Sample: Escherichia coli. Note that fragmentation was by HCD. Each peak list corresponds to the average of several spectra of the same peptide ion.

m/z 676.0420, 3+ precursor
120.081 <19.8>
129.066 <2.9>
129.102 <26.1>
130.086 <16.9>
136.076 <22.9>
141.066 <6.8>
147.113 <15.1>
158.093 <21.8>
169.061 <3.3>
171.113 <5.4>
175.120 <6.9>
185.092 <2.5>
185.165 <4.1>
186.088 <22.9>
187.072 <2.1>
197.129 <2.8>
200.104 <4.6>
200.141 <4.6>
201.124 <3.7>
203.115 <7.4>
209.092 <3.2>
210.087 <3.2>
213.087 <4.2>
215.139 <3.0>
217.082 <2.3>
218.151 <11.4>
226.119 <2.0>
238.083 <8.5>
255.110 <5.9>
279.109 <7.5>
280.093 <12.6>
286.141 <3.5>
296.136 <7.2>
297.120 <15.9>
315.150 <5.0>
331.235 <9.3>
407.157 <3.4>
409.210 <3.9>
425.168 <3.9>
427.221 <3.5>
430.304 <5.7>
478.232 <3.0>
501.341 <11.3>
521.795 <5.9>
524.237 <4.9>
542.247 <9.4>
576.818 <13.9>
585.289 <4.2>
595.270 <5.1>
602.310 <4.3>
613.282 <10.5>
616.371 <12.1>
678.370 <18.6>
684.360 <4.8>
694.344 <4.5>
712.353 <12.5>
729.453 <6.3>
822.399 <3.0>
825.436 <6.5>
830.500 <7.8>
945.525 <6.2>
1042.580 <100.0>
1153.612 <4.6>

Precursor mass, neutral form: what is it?
Neutral mass = 3 × (m/z − 1.00728) = 2025.104 Da.

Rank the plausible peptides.
GKIICRNAQPDTLDAVLAK [99%]

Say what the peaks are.
y(1)-H2O 129.10; y(1)-NH3 130.09; y(1) 147.11; int NA-CO 158.09; int AV 171.11; int PD-CO 185.09; int NA 186.09; int DA 187.07; int TL-H2O 197.13; int AQ 200.10; y(2)-H2O 200.14; y(2)-NH3 201.12; int PD 213.09; int TL 215.14; int DT 217.08; y(2) 218.15; int QP 226.12; int DAV 286.14; y(3) 331.24; int PDTL 427.22; y(4) 430.30; y(5) 501.34; y(10) 2+ 521.80; int PDTLD 542.25; y(11)-H2O 2+ 576.82; int PDTLDA 613.28; y(6) 616.37; y(13) 2+ 678.37; y(7) 729.45; y(8) 830.50; y(9) 945.53; y(10) 1042.58; y(11)-NH3 1153.61

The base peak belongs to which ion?
At m/z 1042.580 the ion is y(10), which denotes the last 10 residues (PDTLDAVLAK), charge 1+.